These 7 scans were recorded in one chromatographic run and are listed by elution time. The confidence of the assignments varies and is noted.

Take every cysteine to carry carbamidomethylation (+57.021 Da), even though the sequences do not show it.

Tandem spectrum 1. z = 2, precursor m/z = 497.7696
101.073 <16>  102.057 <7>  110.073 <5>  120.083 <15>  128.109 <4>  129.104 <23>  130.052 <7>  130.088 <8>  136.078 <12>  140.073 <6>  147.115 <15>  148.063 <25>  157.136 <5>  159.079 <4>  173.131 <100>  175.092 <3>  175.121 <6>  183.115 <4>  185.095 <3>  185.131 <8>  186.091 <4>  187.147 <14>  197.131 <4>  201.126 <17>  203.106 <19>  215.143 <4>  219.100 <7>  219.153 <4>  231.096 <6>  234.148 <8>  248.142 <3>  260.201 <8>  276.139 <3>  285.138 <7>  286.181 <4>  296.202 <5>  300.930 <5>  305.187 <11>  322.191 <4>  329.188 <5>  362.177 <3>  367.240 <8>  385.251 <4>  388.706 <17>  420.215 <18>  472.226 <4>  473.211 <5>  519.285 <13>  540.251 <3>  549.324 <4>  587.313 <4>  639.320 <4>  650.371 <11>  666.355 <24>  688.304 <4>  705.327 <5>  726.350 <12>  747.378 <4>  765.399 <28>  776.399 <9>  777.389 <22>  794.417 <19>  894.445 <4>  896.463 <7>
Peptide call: SIQFVDASK - very high
Modified residues: none; Monoisotopic mass: 993.5131 Da; Bond coverage: 7 of 8; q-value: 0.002
Annotation:
101.073 <16> [imm Q]  102.057 <7> [unknown]  110.073 <5> [unknown]  120.083 <15> [imm F]  128.109 <4> [unknown]  129.104 <23> [y1-H2O]  130.052 <7> [unknown]  130.088 <8> [y1-NH3]  136.078 <12> [unknown]  140.073 <6> [unknown]  147.115 <15> [y1]  148.063 <25> [unknown]  157.136 <5> [unknown]  159.079 <4> [AS internal]  173.131 <100> [a2]  175.092 <3> [unknown]  175.121 <6> [unknown]  183.115 <4> [b2-H2O]  185.095 <3> [unknown]  185.131 <8> [unknown]  186.091 <4> [unknown]  187.147 <14> [unknown]  197.131 <4> [unknown]  201.126 <17> [b2]  203.106 <19> [unknown]  215.143 <4> [unknown]  219.100 <7> [unknown]  219.153 <4> [unknown]  231.096 <6> [unknown]  234.148 <8> [y2]  248.142 <3> [QF-CO internal]  260.201 <8> [unknown]  276.139 <3> [QF internal]  285.138 <7> [unknown]  286.181 <4> [unknown]  296.202 <5> [unknown]  300.930 <5> [unknown]  305.187 <11> [y3]  322.191 <4> [unknown]  329.188 <5> [b3]  362.177 <3> [FVD internal]  367.240 <8> [unknown]  385.251 <4> [unknown]  388.706 <17> [y7-H2O^2+]  420.215 <18> [y4]  472.226 <4> [unknown]  473.211 <5> [unknown]  519.285 <13> [y5]  540.251 <3> [unknown]  549.324 <4> [unknown]  587.313 <4> [unknown]  639.320 <4> [unknown]  650.371 <11> [unknown]  666.355 <24> [y6]  688.304 <4> [unknown]  705.327 <5> [unknown]  726.350 <12> [unknown]  747.378 <4> [unknown]  765.399 <28> [unknown]  776.399 <9> [y7-H2O]  777.389 <22> [y7-NH3]  794.417 <19> [y7]  894.445 <4> [unknown]  896.463 <7> [unknown]
Probable second peptide in the scan: TEDTNLFR (2+, m/z 498.25): y1 175.121, y2 322.191, y4 549.324, y5 650.371, y6 765.399, y7 894.445

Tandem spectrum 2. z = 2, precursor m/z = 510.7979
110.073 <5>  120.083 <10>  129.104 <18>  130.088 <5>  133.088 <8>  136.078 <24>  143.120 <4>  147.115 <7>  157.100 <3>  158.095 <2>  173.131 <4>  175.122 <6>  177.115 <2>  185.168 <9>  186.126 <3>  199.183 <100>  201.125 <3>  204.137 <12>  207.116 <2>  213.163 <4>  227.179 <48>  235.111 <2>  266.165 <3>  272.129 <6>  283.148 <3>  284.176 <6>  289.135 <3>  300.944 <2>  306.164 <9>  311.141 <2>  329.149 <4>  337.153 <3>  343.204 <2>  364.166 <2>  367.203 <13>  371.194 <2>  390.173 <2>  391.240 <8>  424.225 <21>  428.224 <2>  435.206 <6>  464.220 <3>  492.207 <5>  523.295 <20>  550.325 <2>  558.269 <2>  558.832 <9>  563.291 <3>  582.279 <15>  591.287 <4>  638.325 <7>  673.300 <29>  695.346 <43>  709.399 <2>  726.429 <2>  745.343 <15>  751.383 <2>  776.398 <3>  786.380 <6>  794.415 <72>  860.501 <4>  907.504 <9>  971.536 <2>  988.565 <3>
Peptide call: LLVGDVGYGK - very high
Modified residues: none; Monoisotopic mass: 1019.5651 Da; Bond coverage: 9 of 9; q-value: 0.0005
Annotation:
110.073 <5> [unknown]  120.083 <10> [unknown]  129.104 <18> [y1-H2O]  130.088 <5> [y1-NH3]  133.088 <8> [unknown]  136.078 <24> [imm Y]  143.120 <4> [unknown]  147.115 <7> [y1]  157.100 <3> [VG internal]  158.095 <2> [unknown]  173.131 <4> [unknown]  175.122 <6> [unknown]  177.115 <2> [unknown]  185.168 <9> [LV-CO internal]  186.126 <3> [y2-H2O]  199.183 <100> [a2]  201.125 <3> [unknown]  204.137 <12> [y2]  207.116 <2> [unknown]  213.163 <4> [LV internal]  227.179 <48> [b2]  235.111 <2> [unknown]  266.165 <3> [unknown]  272.129 <6> [VGD internal]  283.148 <3> [unknown]  284.176 <6> [unknown]  289.135 <3> [unknown]  300.944 <2> [unknown]  306.164 <9> [unknown]  311.141 <2> [unknown]  329.149 <4> [GDVG internal]  337.153 <3> [unknown]  343.204 <2> [unknown]  364.166 <2> [unknown]  367.203 <13> [y3]  371.194 <2> [unknown]  390.173 <2> [unknown]  391.240 <8> [unknown]  424.225 <21> [y4]  428.224 <2> [unknown]  435.206 <6> [unknown]  464.220 <3> [unknown]  492.207 <5> [unknown]  523.295 <20> [y5]  550.325 <2> [unknown]  558.269 <2> [unknown]  558.832 <9> [unknown]  563.291 <3> [unknown]  582.279 <15> [unknown]  591.287 <4> [unknown]  638.325 <7> [y6]  673.300 <29> [unknown]  695.346 <43> [y7]  709.399 <2> [unknown]  726.429 <2> [unknown]  745.343 <15> [unknown]  751.383 <2> [unknown]  776.398 <3> [y8-H2O]  786.380 <6> [unknown]  794.415 <72> [y8]  860.501 <4> [unknown]  907.504 <9> [y9]  971.536 <2> [unknown]  988.565 <3> [unknown]
Probable second peptide in the scan: TREGNDLYFEMR (3+, m/z 510.91): y1 175.122, y2 306.164, y3 435.206, b5 558.269, y4 582.279, b6 673.300, y5 745.343, b7 786.380

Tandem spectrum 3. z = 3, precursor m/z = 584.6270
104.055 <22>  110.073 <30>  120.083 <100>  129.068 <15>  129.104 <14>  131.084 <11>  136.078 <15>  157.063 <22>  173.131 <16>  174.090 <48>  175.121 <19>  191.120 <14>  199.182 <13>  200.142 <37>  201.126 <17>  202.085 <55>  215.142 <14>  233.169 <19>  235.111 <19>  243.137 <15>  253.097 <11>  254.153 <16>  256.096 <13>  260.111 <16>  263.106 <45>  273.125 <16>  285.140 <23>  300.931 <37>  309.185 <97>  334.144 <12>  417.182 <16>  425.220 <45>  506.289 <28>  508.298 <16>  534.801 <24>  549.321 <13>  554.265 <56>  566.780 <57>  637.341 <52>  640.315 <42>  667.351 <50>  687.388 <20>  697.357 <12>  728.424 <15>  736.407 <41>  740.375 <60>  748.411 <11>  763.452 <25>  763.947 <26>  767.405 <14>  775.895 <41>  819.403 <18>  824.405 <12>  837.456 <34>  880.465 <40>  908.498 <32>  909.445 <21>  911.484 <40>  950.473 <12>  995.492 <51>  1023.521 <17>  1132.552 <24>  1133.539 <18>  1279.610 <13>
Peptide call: NSASIFHDGGVLEYSR - very high
Modified residues: none; Monoisotopic mass: 1750.8275 Da; Bond coverage: 11 of 15; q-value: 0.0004; From protein: Aldo/keto reductase (MX635_03140, A0AAW8R6K4)
Annotation:
104.055 <22> [unknown]  110.073 <30> [imm H]  120.083 <100> [imm F]  129.068 <15> [unknown]  129.104 <14> [unknown]  131.084 <11> [unknown]  136.078 <15> [imm Y]  157.063 <22> [unknown]  173.131 <16> [SI-CO internal]  174.090 <48> [a2]  175.121 <19> [y1]  191.120 <14> [unknown]  199.182 <13> [unknown]  200.142 <37> [unknown]  201.126 <17> [SI internal]  202.085 <55> [b2]  215.142 <14> [LE-CO internal]  233.169 <19> [unknown]  235.111 <19> [unknown]  243.137 <15> [LE internal]  253.097 <11> [HD internal]  254.153 <16> [unknown]  256.096 <13> [b3-NH3]  260.111 <16> [unknown]  263.106 <45> [unknown]  273.125 <16> [b3]  285.140 <23> [FH internal]  300.931 <37> [unknown]  309.185 <97> [unknown]  334.144 <12> [unknown]  417.182 <16> [unknown]  425.220 <45> [y3]  506.289 <28> [unknown]  508.298 <16> [unknown]  534.801 <24> [unknown]  549.321 <13> [unknown]  554.265 <56> [y4]  566.780 <57> [y10^2+]  637.341 <52> [unknown]  640.315 <42> [y11^2+]  667.351 <50> [y5]  687.388 <20> [unknown]  697.357 <12> [unknown]  728.424 <15> [unknown]  736.407 <41> [unknown]  740.375 <60> [y13^2+]  748.411 <11> [y6-H2O]  763.452 <25> [unknown]  763.947 <26> [unknown]  767.405 <14> [unknown]  775.895 <41> [y14^2+]  819.403 <18> [y15^2+]  824.405 <12> [unknown]  837.456 <34> [unknown]  880.465 <40> [y8]  908.498 <32> [unknown]  909.445 <21> [unknown]  911.484 <40> [unknown]  950.473 <12> [unknown]  995.492 <51> [y9]  1023.521 <17> [unknown]  1132.552 <24> [y10]  1133.539 <18> [unknown]  1279.610 <13> [unknown]

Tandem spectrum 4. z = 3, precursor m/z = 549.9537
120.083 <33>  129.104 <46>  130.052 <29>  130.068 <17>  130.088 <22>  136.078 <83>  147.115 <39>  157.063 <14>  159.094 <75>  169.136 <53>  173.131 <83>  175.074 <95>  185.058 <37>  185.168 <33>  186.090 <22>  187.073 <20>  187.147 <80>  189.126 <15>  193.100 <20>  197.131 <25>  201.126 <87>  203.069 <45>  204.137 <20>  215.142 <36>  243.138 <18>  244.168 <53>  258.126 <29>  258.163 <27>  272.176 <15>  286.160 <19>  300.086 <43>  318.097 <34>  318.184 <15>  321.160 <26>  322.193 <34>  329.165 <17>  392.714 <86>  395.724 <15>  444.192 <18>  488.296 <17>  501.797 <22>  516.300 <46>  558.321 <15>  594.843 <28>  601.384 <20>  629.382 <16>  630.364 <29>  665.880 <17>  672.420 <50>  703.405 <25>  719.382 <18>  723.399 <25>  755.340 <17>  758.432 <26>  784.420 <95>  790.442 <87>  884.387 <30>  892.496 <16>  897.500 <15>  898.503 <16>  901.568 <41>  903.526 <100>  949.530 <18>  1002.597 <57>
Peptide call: DSDAAWVLSGEKLEK - very high
Modified residues: none; Monoisotopic mass: 1646.8152 Da; Bond coverage: 9 of 14; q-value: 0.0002; From protein: GTPase Obg (obgE, A0A2R7ZZN9)
Annotation:
120.083 <33> [unknown]  129.104 <46> [y1-H2O]  130.052 <29> [unknown]  130.068 <17> [y2-NH3^2+]  130.088 <22> [y1-NH3]  136.078 <83> [unknown]  147.115 <39> [y1]  157.063 <14> [unknown]  159.094 <75> [imm W]  169.136 <53> [unknown]  173.131 <83> [unknown]  175.074 <95> [a2]  185.058 <37> [b2-H2O]  185.168 <33> [unknown]  186.090 <22> [unknown]  187.073 <20> [unknown]  187.147 <80> [unknown]  189.126 <15> [unknown]  193.100 <20> [unknown]  197.131 <25> [unknown]  201.126 <87> [unknown]  203.069 <45> [b2]  204.137 <20> [unknown]  215.142 <36> [unknown]  243.138 <18> [unknown]  244.168 <53> [unknown]  258.126 <29> [unknown]  258.163 <27> [unknown]  272.176 <15> [unknown]  286.160 <19> [unknown]  300.086 <43> [b3-H2O]  318.097 <34> [b3]  318.184 <15> [unknown]  321.160 <26> [unknown]  322.193 <34> [unknown]  329.165 <17> [AAW internal]  392.714 <86> [unknown]  395.724 <15> [y7^2+]  444.192 <18> [DAAW internal]  488.296 <17> [unknown]  501.797 <22> [y9^2+]  516.300 <46> [unknown]  558.321 <15> [unknown]  594.843 <28> [y10^2+]  601.384 <20> [unknown]  629.382 <16> [unknown]  630.364 <29> [y11^2+]  665.880 <17> [y12^2+]  672.420 <50> [unknown]  703.405 <25> [y6]  719.382 <18> [unknown]  723.399 <25> [y13^2+]  755.340 <17> [unknown]  758.432 <26> [unknown]  784.420 <95> [unknown]  790.442 <87> [y7]  884.387 <30> [unknown]  892.496 <16> [unknown]  897.500 <15> [unknown]  898.503 <16> [unknown]  901.568 <41> [unknown]  903.526 <100> [y8]  949.530 <18> [unknown]  1002.597 <57> [y9]

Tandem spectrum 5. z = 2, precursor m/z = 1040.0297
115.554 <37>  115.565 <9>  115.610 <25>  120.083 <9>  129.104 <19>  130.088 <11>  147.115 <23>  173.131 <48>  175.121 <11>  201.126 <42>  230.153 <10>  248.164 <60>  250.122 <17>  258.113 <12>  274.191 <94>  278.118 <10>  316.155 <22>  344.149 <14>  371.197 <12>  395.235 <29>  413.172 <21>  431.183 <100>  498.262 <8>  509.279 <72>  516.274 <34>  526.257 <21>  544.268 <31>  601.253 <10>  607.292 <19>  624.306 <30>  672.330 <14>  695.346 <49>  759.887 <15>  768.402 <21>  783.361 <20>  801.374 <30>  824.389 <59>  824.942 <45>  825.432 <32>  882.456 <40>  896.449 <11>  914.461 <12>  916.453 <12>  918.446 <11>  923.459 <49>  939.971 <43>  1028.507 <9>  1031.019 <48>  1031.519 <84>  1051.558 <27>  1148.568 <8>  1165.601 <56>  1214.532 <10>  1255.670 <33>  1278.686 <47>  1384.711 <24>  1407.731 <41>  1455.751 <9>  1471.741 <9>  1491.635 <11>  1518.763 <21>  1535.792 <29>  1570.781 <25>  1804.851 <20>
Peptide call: SIDDIQELNKVEADNFTK - very high
Modified residues: none; Monoisotopic mass: 2078.0168 Da; Bond coverage: 16 of 17; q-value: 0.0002; From protein: Helix-turn-helix transcriptional regulator (CKN69_05805, A0A2R8A313)
Annotation:
115.554 <37> [unknown]  115.565 <9> [unknown]  115.610 <25> [unknown]  120.083 <9> [imm F]  129.104 <19> [y1-H2O]  130.088 <11> [y1-NH3]  147.115 <23> [y1]  173.131 <48> [a2]  175.121 <11> [unknown]  201.126 <42> [b2]  230.153 <10> [y2-H2O]  248.164 <60> [y2]  250.122 <17> [unknown]  258.113 <12> [QE internal]  274.191 <94> [unknown]  278.118 <10> [unknown]  316.155 <22> [b3]  344.149 <14> [IDD internal]  371.197 <12> [IQE internal]  395.235 <29> [y3]  413.172 <21> [b4-H2O]  431.183 <100> [b4]  498.262 <8> [unknown]  509.279 <72> [y4]  516.274 <34> [a5]  526.257 <21> [b5-H2O]  544.268 <31> [b5]  601.253 <10> [unknown]  607.292 <19> [unknown]  624.306 <30> [y5]  672.330 <14> [b6]  695.346 <49> [y6]  759.887 <15> [y13-NH3^2+]  768.402 <21> [y13^2+]  783.361 <20> [b7-H2O]  801.374 <30> [b7]  824.389 <59> [y7]  824.942 <45> [y14^2+]  825.432 <32> [unknown]  882.456 <40> [y15^2+]  896.449 <11> [b8-H2O]  914.461 <12> [b8]  916.453 <12> [b16^2+]  918.446 <11> [unknown]  923.459 <49> [y8]  939.971 <43> [y16^2+]  1028.507 <9> [b9]  1031.019 <48> [precursor-H2O^2+]  1031.519 <84> [precursor-NH3^2+]  1051.558 <27> [y9]  1148.568 <8> [y10-NH3]  1165.601 <56> [y10]  1214.532 <10> [unknown]  1255.670 <33> [b11]  1278.686 <47> [y11]  1384.711 <24> [b12]  1407.731 <41> [y12]  1455.751 <9> [b13]  1471.741 <9> [unknown]  1491.635 <11> [unknown]  1518.763 <21> [y13-NH3]  1535.792 <29> [y13]  1570.781 <25> [b14]  1804.851 <20> [unknown]

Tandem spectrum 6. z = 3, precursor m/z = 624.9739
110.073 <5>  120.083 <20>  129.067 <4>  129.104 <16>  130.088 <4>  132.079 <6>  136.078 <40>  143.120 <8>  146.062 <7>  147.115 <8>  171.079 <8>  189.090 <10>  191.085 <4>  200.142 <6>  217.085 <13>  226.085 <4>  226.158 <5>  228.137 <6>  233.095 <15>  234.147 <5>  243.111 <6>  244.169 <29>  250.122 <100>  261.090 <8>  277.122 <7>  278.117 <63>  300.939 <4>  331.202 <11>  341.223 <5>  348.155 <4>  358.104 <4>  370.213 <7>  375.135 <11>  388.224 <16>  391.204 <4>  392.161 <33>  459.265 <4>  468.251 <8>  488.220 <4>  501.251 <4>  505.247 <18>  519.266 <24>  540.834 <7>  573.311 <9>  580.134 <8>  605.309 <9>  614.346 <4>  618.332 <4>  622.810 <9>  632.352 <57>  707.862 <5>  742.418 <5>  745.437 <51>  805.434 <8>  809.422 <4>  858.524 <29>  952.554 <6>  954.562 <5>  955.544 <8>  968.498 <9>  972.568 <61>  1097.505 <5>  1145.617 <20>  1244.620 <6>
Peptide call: TDNQGLFEYSLHSFSK - very high
Modified residues: none; Monoisotopic mass: 1871.8690 Da; Bond coverage: 9 of 15; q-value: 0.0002
Annotation:
110.073 <5> [imm H]  120.083 <20> [imm F]  129.067 <4> [unknown]  129.104 <16> [y1-H2O]  130.088 <4> [y1-NH3]  132.079 <6> [unknown]  136.078 <40> [imm Y]  143.120 <8> [unknown]  146.062 <7> [unknown]  147.115 <8> [y1]  171.079 <8> [unknown]  189.090 <10> [a2]  191.085 <4> [unknown]  200.142 <6> [unknown]  217.085 <13> [b2]  226.085 <4> [unknown]  226.158 <5> [unknown]  228.137 <6> [unknown]  233.095 <15> [unknown]  234.147 <5> [y2]  243.111 <6> [unknown]  244.169 <29> [unknown]  250.122 <100> [unknown]  261.090 <8> [unknown]  277.122 <7> [unknown]  278.117 <63> [unknown]  300.939 <4> [unknown]  331.202 <11> [unknown]  341.223 <5> [unknown]  348.155 <4> [unknown]  358.104 <4> [unknown]  370.213 <7> [unknown]  375.135 <11> [unknown]  388.224 <16> [unknown]  391.204 <4> [unknown]  392.161 <33> [unknown]  459.265 <4> [unknown]  468.251 <8> [y4]  488.220 <4> [unknown]  501.251 <4> [unknown]  505.247 <18> [unknown]  519.266 <24> [unknown]  540.834 <7> [unknown]  573.311 <9> [unknown]  580.134 <8> [unknown]  605.309 <9> [y5]  614.346 <4> [unknown]  618.332 <4> [unknown]  622.810 <9> [y10^2+]  632.352 <57> [unknown]  707.862 <5> [y12^2+]  742.418 <5> [unknown]  745.437 <51> [unknown]  805.434 <8> [y7]  809.422 <4> [unknown]  858.524 <29> [unknown]  952.554 <6> [unknown]  954.562 <5> [unknown]  955.544 <8> [unknown]  968.498 <9> [y8]  972.568 <61> [unknown]  1097.505 <5> [unknown]  1145.617 <20> [unknown]  1244.620 <6> [y10]
Probable second peptide in the scan: NYNLILMGSPK (2+, m/z 625.34): y2 244.169, b2 278.117, y3 331.202, y4 388.224, b3 392.161, b4 505.247, y5 519.266, b5 618.332, y6 632.352, y7 745.437, y8 858.524, y9 972.568

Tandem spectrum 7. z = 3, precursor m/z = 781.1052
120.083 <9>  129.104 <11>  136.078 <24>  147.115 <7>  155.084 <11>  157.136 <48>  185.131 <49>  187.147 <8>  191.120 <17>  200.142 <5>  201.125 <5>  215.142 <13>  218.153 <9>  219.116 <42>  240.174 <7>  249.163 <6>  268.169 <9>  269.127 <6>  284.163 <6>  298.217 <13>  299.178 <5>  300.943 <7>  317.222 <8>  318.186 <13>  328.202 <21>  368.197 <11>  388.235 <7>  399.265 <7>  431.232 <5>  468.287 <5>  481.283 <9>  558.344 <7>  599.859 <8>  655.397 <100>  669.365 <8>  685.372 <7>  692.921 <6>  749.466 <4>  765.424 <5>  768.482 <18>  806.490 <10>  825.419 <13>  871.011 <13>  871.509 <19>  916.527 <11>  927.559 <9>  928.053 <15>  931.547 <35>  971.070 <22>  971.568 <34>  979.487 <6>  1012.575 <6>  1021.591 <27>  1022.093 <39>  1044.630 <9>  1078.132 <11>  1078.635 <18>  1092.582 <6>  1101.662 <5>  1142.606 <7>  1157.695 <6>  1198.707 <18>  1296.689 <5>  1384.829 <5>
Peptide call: AFVPGNVITNEPGIYLPGIGGVR at M+1 - moderate; or AFVPGNVITDEPGIYLPGIGGVR - very low
Another sequence also explains some of the peaks.
Annotation under the best match:
120.083 <9> [imm F]  129.104 <11> [unknown]  136.078 <24> [imm Y]  147.115 <7> [unknown]  155.084 <11> [unknown]  157.136 <48> [unknown]  185.131 <49> [unknown]  187.147 <8> [unknown]  191.120 <17> [a2]  200.142 <5> [unknown]  201.125 <5> [unknown]  215.142 <13> [unknown]  218.153 <9> [unknown]  219.116 <42> [b2]  240.174 <7> [unknown]  249.163 <6> [unknown]  268.169 <9> [PGI internal]  269.127 <6> [PGN internal]  284.163 <6> [unknown]  298.217 <13> [unknown]  299.178 <5> [unknown]  300.943 <7> [unknown]  317.222 <8> [unknown]  318.186 <13> [b3]  328.202 <21> [y7^2+]  368.197 <11> [VPGN internal]  388.235 <7> [y4]  399.265 <7> [unknown]  431.232 <5> [PGIY internal]  468.287 <5> [unknown]  481.283 <9> [PGNVI internal]  558.344 <7> [y6]  599.859 <8> [y12^2+]  655.397 <100> [y7]  669.365 <8> [unknown]  685.372 <7> [b7]  692.921 <6> [unknown]  749.466 <4> [unknown]  765.424 <5> [unknown]  768.482 <18> [y8]  806.490 <10> [unknown]  825.419 <13> [unknown]  871.011 <13> [unknown]  871.509 <19> [unknown]  916.527 <11> [unknown]  927.559 <9> [unknown]  928.053 <15> [unknown]  931.547 <35> [y9]  971.070 <22> [unknown]  971.568 <34> [unknown]  979.487 <6> [unknown]  1012.575 <6> [unknown]  1021.591 <27> [unknown]  1022.093 <39> [unknown]  1044.630 <9> [y10]  1078.132 <11> [unknown]  1078.635 <18> [unknown]  1092.582 <6> [unknown]  1101.662 <5> [y11]  1142.606 <7> [b11]  1157.695 <6> [unknown]  1198.707 <18> [y12]  1296.689 <5> [unknown]  1384.829 <5> [unknown]

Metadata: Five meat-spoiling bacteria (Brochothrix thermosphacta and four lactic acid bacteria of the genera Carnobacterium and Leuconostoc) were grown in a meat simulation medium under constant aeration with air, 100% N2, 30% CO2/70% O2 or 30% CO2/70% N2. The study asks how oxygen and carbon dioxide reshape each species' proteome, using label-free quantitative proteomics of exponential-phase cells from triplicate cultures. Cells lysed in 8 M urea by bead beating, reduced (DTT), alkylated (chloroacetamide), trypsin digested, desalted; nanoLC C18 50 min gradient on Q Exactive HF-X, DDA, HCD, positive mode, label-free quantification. Sample details: material: bacterial cells; medium: meat simulation medium; time: exponential growth phase. Protein cleavage by trypsin. For these measurements the instrument was Q Exactive HF-X and fragmentation was done by HCD.